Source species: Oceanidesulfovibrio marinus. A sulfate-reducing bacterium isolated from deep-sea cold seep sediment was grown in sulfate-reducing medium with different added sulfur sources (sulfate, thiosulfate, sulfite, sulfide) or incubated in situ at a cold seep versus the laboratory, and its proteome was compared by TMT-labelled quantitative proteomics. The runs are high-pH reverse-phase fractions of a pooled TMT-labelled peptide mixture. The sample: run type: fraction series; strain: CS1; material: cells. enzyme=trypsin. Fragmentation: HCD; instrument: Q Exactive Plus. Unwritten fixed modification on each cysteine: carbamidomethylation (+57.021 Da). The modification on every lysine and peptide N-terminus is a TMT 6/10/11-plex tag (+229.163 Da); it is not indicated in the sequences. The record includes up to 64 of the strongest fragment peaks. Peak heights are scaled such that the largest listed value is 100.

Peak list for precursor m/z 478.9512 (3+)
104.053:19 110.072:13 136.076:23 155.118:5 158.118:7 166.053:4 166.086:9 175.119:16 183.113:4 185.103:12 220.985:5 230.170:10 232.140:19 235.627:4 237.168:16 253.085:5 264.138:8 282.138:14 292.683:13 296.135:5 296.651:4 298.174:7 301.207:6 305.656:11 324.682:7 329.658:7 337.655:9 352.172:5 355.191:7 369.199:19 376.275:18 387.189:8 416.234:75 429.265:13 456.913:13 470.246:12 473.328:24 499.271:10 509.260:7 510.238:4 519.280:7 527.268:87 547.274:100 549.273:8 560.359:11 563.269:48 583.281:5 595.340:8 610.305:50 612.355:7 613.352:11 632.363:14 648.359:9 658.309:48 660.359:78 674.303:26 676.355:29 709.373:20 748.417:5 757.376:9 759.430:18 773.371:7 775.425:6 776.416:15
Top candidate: AQPSYVSPK
Confidence in the match: 90%
Mods: only the fixed ones
Elemental formula: C60[13C]8H109N13[15N]2O18
Mass error: +2.3 ppm
Bond coverage: 7 of 8
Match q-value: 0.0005
Stretches of unproven order: P3-S4
Fragment matches:
immonium Y 136.076
whole tag 230.170
y2++ 237.168
b1 301.207
y1 376.275
b2 429.265
y2 473.328
y3 560.359
b4-H2O 595.340
b4 613.352
a5 748.417
b5 776.416
Probable co-eluting peptide: ADMIVM[Oxidation]GTHGR [z=3] - y1 175.119, y2 232.140, y3 369.199, b2 416.234, y4 470.246, y5 527.268, b3 547.274, b4 660.359, y6 674.303, b5 759.430, y7 773.371